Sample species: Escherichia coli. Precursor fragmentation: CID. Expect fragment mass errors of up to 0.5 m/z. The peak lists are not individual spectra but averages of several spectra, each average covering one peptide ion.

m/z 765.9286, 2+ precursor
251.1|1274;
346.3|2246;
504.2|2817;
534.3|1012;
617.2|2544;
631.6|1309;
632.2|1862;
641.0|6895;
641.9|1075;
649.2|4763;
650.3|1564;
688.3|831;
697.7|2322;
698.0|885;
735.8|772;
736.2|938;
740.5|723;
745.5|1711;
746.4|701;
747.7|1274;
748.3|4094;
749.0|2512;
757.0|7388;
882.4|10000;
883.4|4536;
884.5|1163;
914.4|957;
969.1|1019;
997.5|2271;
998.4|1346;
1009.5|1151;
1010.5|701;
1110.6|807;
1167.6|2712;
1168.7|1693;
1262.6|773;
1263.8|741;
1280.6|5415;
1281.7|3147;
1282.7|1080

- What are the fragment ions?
  504.2 = y4, 617.2 = y5 +I, 745.5 = y6 +K, 882.4 = y7 +H, 997.5 = y8 +D, 1110.6 = y9 +L, 1167.6 = y10 +G, 1280.6 = y11 +L, 641.0 = y11²⁺, 697.7 = y12²⁺ +I, 251.1 = b2 +HI, 534.3 = b5 +LGL, 649.2 = b6 +D, 914.4 = b8 +HK, 1262.6 = y11-H2O, 688.3 = y12-H2O²⁺, 346.3 = b3-H2O, 1009.5 = b9-H2O, 757.0 = p-H2O²⁺, 650.3 = b6+i, 746.4 = y6+i, 883.4 = y7+i, 998.4 = y8+i, 1168.7 = y10+i, 1281.7 = y11+i

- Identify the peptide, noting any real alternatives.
  HILGLDHKISNQR (99%)

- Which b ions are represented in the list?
  b2, b5, b6 and b8.

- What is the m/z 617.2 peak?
  The ion y5 accounts for m/z 617.2: the last 5 residues (ISNQR), charge 1+.

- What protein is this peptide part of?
  Stationary-phase-induced ribosome-associated protein (sra, P68191), residues 9 to 21.

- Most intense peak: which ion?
  The signal at m/z 882.4 is annotated y7: the last 7 residues (HKISNQR), charge 1+.